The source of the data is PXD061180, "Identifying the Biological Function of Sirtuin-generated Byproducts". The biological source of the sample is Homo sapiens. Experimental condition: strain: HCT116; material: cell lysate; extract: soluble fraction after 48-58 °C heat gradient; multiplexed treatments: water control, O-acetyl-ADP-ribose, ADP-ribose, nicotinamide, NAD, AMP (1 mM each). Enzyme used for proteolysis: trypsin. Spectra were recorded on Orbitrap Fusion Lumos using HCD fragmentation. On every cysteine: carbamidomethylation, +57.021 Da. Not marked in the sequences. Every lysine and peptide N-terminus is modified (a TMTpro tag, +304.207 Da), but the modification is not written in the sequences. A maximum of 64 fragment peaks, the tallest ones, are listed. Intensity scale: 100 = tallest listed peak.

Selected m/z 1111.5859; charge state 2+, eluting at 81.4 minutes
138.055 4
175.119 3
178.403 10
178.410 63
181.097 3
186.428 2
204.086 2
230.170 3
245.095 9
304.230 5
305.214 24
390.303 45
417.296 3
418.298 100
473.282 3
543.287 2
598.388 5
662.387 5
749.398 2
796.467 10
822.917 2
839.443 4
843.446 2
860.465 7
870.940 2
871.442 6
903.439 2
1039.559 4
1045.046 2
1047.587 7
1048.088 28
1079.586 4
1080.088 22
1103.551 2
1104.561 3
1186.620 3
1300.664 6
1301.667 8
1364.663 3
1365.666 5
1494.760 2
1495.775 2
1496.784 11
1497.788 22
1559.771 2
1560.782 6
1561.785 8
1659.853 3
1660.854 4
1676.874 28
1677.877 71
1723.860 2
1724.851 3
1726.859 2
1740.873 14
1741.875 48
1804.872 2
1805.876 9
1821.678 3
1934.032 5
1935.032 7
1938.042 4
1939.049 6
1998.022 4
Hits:
  IPM[+15.9949]PVNFNEPLSM[+15.9949]LQR (confidence 0.90)
Modifications: oxidation on M3 and oxidation on M13 | Chemical formula: C92[13C]7H161N23[15N]2O28S2 | Theoretical neutral mass: 2221.1560 Da | Mass error: +0.6 ppm | Share of listed intensity explained: 39% | Bond coverage: 6 of 15 | Precursor neutral mass: 2221.157 Da | Residues the ladder does not order: P2-M3, P4-V5, N6-F7, N8-E9, P10-Q15
Annotation: y1 = 175.119; y7 = 860.465; y9 = 1103.551; y11 = 1364.663; y13 = 1560.782; y15 = 1804.872; b1 = 418.298; b3 = 662.387; y7-CH4SO = 796.467; y7-NH3 = 843.446; y9-CH4SO = 1039.559; y10-CH4SO = 1186.620; y11-CH4SO = 1300.664; y13-CH4SO = 1496.784; y15-CH4SO = 1740.873; b3-CH4SO = 598.388; a1 = 390.303; precursor-CH4SO²⁺ = 1079.586; cleaved tag = 305.214; y11-CH4SO M+1 = 1301.667; y13 M+1 = 1561.785